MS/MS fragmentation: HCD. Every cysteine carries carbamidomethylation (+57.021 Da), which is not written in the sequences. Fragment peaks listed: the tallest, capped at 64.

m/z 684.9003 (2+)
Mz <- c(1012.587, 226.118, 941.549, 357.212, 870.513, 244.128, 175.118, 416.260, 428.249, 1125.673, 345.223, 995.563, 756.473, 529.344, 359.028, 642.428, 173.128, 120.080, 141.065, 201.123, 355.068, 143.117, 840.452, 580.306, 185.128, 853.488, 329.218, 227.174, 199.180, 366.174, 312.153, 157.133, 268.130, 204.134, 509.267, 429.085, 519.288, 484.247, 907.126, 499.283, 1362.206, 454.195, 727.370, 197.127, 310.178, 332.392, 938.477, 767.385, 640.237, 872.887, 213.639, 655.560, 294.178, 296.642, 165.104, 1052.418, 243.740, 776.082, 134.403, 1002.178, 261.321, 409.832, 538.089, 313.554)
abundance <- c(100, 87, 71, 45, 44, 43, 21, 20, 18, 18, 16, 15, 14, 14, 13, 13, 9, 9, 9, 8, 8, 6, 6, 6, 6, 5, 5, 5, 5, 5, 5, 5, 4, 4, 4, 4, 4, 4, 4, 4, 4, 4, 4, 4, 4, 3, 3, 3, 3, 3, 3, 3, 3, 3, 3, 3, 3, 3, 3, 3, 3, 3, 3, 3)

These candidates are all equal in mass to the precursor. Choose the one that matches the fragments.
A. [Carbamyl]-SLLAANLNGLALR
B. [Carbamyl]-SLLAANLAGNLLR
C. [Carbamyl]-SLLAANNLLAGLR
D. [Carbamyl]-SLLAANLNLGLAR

Option C: [Carbamyl]-SLLAANNLLAGLR. Ion matches (b and y): 12 for A, 10 for B, 16 for C and 13 for D.

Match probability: 0.99
Matched peaks: 157.133 int. LA-CO | 175.118 y_1 | 185.128 int. LA | 199.180 int. LL-CO | 226.118 b_2-H2O | 227.174 int. LL | 244.128 b_2 | 329.218 a_3 | 345.223 y_3 | 357.212 b_3 | 416.260 y_4 | 428.249 b_4 | 499.283 b_5 | 529.344 y_5 | 642.428 y_6 | 727.370 b_7 | 756.473 y_7 | 840.452 b_8 | 853.488 y_8-NH3 | 870.513 y_8 | 941.549 y_9 | 995.563 y_10-NH3 | 1012.587 y_10 | 1125.673 y_11